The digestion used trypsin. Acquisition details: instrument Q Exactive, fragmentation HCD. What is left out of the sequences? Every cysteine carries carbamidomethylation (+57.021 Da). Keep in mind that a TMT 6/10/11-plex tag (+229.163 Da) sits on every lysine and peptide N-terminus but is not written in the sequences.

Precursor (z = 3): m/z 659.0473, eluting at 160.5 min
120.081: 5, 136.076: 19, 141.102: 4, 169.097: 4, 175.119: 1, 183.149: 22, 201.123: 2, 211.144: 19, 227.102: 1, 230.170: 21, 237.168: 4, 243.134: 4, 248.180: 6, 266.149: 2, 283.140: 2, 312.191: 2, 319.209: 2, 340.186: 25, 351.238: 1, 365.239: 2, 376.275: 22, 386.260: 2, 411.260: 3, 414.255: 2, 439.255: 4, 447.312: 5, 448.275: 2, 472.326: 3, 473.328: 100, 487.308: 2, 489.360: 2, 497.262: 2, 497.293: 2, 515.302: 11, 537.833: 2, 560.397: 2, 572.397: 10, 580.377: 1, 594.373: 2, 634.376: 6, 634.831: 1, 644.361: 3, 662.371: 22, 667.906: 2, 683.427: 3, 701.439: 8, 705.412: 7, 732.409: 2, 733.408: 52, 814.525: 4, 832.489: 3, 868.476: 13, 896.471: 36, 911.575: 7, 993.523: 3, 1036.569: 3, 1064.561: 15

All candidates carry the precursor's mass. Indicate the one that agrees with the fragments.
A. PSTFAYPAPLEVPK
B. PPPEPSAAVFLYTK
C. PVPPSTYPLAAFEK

A: PSTFAYPAPLEVPK.

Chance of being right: 99%
Interpreted peaks: [(376.275, "y(1)"), (473.328, "y(2)"), (237.168, "y(2)++"), (572.397, "y(3)"), (701.439, "y(4)"), (814.525, "y(5)"), (911.575, "y(6)"), (414.255, "b(2)"), (515.302, "b(3)"), (662.371, "b(4)"), (733.408, "b(5)"), (896.471, "b(6)"), (993.523, "b(7)"), (1064.561, "b(8)"), (683.427, "y(4)-H2O"), (497.293, "b(3)-H2O"), (644.361, "b(4)-H2O"), (386.260, "a(2)"), (487.308, "a(3)"), (634.376, "a(4)"), (705.412, "a(5)"), (868.476, "a(6)"), (1036.569, "a(8)"), (141.102, "internal PA-CO"), (169.097, "internal PA"), (183.149, "internal PL-CO"), (211.144, "internal PL"), (243.134, "internal LE"), (266.149, "internal PAP"), (340.186, "internal PLE"), (439.255, "internal PLEV"), (120.081, "F immonium"), (136.076, "Y immonium"), (230.170, "tag ion")]